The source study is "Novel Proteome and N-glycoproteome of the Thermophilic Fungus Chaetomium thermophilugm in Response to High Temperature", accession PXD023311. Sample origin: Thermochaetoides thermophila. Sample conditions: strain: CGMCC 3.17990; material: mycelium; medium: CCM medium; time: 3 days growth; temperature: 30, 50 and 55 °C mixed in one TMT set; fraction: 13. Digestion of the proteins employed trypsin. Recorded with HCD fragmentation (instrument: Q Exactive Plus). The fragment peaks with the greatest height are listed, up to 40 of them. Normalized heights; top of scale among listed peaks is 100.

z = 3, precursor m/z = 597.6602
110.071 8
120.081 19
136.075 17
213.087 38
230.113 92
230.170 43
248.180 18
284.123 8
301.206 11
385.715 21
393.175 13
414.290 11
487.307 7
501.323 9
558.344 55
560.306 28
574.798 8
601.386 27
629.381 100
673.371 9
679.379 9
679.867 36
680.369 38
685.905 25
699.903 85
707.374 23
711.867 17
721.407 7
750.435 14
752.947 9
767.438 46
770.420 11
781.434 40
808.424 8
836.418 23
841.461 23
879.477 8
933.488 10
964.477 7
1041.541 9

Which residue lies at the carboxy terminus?
N, that is, asparagine.

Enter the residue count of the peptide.
13 residues long.

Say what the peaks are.
230.113 (y2 +PN); 393.175 (y3 +Y); 750.435 (y4 +K(tmt)); 879.477 (y5 +E); 301.206 (b1 +(tmt)-A); 414.290 (b2 +L); 501.323 (b3 +S); 558.344 (b4 +G); 629.381 (b5 +A); 841.461 (b7 +PD); 1041.541 (b9 +AE); 699.903 (b10^2+ +K(tmt)); 781.434 (b11^2+ +Y); 213.087 (y2-17); 933.488 (y6-17); 601.386 (a5); 284.123 (int APD); 487.307 (int EK(tmt)); 673.371 (int DAEK(tmt)); 721.407 (int AEK(tmt)Y); 770.420 (int PDAEK(tmt)); 136.075 (imm Y); 230.170 (tag ion)

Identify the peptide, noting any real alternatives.
1) (tmt)-ALSGAPDAEK(tmt)YPN (0.99)

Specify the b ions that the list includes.
b1, b2, b3, b4, b5, b7, b9, b10 and b11.